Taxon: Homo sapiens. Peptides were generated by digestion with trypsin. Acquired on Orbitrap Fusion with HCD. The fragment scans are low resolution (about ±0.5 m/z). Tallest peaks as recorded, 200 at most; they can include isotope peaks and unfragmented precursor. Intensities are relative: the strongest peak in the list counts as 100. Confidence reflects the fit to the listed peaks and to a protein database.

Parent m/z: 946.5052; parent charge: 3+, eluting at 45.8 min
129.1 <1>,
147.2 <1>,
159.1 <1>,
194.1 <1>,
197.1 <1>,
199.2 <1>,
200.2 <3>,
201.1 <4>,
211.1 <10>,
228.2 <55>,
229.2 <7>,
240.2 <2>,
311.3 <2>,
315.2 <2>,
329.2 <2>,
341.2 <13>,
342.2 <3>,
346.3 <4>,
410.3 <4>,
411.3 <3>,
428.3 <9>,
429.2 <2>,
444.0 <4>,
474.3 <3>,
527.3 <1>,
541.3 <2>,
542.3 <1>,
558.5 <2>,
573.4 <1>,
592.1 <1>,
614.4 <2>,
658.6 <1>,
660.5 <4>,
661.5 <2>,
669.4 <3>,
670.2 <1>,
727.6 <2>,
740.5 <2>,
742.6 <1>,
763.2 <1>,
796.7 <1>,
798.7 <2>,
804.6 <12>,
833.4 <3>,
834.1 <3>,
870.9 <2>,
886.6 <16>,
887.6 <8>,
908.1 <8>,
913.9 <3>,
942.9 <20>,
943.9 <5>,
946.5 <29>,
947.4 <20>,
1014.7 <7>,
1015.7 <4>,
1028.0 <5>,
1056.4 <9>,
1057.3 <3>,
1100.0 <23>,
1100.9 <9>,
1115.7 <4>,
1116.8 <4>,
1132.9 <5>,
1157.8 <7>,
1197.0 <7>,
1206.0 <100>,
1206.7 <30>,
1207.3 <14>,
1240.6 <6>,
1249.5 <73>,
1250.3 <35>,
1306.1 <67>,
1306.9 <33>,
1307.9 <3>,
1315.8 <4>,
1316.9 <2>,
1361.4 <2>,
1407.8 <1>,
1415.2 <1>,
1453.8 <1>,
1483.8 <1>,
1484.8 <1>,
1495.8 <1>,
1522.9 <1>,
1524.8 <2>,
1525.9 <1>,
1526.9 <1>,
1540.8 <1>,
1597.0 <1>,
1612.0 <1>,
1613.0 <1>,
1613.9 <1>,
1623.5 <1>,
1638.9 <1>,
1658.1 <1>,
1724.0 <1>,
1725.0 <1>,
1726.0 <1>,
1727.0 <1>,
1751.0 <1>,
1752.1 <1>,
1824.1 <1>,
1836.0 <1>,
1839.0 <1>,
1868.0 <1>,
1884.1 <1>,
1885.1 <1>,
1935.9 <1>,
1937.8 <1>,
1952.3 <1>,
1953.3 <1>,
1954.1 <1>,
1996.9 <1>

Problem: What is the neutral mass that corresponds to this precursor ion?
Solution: Mass (neutral) 2836.494 Da, computed as (m/z − 1.00728) × 3.

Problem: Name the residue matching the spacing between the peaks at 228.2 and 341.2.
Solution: Delta = 113.0; match: leucine or isoleucine (L/I) (residue mass 113.1).

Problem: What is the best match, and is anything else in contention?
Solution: VQISPDSGGLPERSVSLTGAPESVQKAK
Posterior probability: 99%

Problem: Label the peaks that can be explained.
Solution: 201.1 is y2-17, 211.1 is b2-17, 228.2 is b2, 329.2 is y3-17, 341.2 is b3, 346.3 is y3, 410.3 is b4-18, 428.3 is b4, 429.2 is b4 13C, 444.0 is y8^2, 474.3 is y4, 558.5 is y11^2, 660.5 is y6, 661.5 is y6 13C, 833.4 is y25^3, 870.9 is y26^3, 886.6 is y8, 887.6 is y8 13C, 942.9 is y18^2, 1014.7 is y10, 1015.7 is y10 13C, 1056.4 is y21^2, 1100.0 is y22^2, 1115.7 is y11, 1206.0 is y24^2, 1249.5 is y25^2, 1306.1 is y26^2, 1315.8 is y13, 1316.9 is y13 13C, 1884.1 is y18

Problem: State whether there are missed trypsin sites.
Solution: After R13 and K26; 2 in total.